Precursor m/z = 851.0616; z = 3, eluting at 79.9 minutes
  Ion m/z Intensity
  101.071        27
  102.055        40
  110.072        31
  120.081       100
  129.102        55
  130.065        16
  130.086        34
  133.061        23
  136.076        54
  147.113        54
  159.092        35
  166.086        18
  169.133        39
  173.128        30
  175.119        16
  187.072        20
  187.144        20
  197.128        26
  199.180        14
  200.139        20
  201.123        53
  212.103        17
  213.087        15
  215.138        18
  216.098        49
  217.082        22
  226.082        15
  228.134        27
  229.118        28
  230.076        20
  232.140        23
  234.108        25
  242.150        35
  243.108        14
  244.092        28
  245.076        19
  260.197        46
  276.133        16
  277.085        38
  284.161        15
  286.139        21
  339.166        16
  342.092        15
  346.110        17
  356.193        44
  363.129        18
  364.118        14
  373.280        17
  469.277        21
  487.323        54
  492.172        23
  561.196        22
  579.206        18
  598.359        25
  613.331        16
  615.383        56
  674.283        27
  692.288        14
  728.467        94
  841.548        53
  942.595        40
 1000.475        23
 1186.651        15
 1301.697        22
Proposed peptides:
* SQM[+15.9949]ESIADNEEDDETLLQNILK (confidence 0.99)
Modifications: oxidation on M3 | Elemental formula: C104H171N27O45S | Explained intensity: 49% | From protein: IP09819p (Dmel\CG15602, Q4QQ70) | Residues: 235-256 | Measured neutral mass: 2550.163 Da | Order not shown by the fragments: S1-Q2, A7-E11, D13-E14
Ions assigned:
m/z 147.113: y1+
m/z 260.197: y2+
m/z 373.280: y3+
m/z 187.144: y3++
m/z 487.323: y4+
m/z 615.383: y5+
m/z 728.467: y6+
m/z 841.548: y7+
m/z 942.595: y8+
m/z 1186.651: y10+
m/z 1301.697: y11+
m/z 216.098: b2+
m/z 363.129: b3+
m/z 492.172: b4+
m/z 579.206: b5+
m/z 692.288: b6+
m/z 129.102: y1-H2O+
m/z 130.086: y1-NH3+
m/z 598.359: y5-NH3+
m/z 346.110: b3-NH3+
m/z 561.196: b5-H2O+
m/z 674.283: b6-H2O+
m/z 356.193: LQN internal
m/z 364.118: M[+15.9949]ES internal
m/z 469.277: LLQN internal
m/z 101.071: Imm-Q
m/z 102.055: Imm-E

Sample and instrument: This sample is of Drosophila melanogaster origin. The digestion used trypsin. Fragmentation by HCD; spectra measured on Q Exactive.